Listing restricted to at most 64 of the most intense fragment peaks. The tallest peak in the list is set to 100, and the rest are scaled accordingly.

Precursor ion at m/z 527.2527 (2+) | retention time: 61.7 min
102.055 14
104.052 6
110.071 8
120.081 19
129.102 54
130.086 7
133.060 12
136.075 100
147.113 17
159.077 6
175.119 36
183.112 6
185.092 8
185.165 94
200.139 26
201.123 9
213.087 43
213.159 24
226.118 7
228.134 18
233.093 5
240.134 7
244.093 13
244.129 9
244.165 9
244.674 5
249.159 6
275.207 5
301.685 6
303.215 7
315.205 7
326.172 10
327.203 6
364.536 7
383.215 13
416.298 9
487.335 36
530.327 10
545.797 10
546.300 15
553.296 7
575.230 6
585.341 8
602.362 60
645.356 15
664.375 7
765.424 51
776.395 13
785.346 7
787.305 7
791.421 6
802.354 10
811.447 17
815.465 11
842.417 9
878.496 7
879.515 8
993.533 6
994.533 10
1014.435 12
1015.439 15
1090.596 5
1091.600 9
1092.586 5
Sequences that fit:
1) YNMDLIER - 0.98
Molecular formula: C45H72N12O15S
Precursor error: -5.0 ppm
Bond coverage: 4 of 7
Neutral mass: 1052.491 Da
Order not shown by the fragments: Y1-N2, L5-E7
What each peak is:
Imm-E: 102.055
Imm-M: 104.052
Imm-Y: 136.075
y1: 175.119
y4: 530.327
y5: 645.356
y6: 776.395

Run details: Pellets and lyophilized supernatants were lysed in SDS/TEAB, reduced with DTT, alkylated with IAA and trypsin-digested on S-Trap columns. 1D nanoLC-MS/MS ran on a 75 cm C18 column with a 140 min gradient on an Orbitrap Exploris 480, top-15 DDA. The protease here was trypsin. Acquisition: HCD on Orbitrap Exploris 480.